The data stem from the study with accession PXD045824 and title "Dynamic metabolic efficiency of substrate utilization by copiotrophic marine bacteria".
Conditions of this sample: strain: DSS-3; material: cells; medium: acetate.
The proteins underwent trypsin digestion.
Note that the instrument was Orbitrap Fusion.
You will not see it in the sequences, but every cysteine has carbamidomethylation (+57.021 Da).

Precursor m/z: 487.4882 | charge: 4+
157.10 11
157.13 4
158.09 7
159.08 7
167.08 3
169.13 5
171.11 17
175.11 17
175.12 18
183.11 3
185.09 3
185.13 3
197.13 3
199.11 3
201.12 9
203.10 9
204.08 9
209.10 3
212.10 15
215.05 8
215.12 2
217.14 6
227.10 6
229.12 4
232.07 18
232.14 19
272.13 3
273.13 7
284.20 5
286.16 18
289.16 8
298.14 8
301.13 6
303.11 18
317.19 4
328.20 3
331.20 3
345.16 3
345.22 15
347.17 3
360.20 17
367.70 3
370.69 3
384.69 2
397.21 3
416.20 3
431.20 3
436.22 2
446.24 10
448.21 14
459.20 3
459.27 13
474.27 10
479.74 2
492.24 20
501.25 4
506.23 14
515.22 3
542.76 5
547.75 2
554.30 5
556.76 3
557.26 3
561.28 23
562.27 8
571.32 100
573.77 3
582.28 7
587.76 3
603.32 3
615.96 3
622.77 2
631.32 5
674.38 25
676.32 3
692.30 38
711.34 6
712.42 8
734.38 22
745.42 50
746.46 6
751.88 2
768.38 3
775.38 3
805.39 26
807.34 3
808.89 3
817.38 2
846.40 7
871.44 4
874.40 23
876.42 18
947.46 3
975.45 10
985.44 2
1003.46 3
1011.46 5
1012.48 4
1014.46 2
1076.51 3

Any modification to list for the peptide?
The answer is no.

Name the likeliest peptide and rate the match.
TTGADDRPVYHYPEAVR
Match confidence: 99%

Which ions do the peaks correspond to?
y1-NH3+: 158.09
a2+: 175.11
y1+: 175.12
b2-H2O+: 185.09
b2+: 203.10
y5++: 286.16
internal PEA: 298.14
y3-NH3+: 328.20
y3+: 345.22
y6++: 367.70
internal PEAV: 397.21
y7++: 436.22
b9-H2O++: 448.21
y4+: 474.27
y12+++: 501.25
y5-NH3+: 554.30
y5+: 571.32
y15+++: 582.28
y16+++: 615.96
y6+: 734.38
y13++: 808.89
y7+: 871.44
b10+: 1076.51

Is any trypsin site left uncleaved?
None were missed.

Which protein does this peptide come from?
Leucine--tRNA ligase (leuS, Q5LMY0, Ruegeria pomeroyi), residues 586 to 602.

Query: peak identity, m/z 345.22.
The ion y3+ gives the peak at m/z 345.22; it corresponds to the last 3 residues (AVR), charge 1+.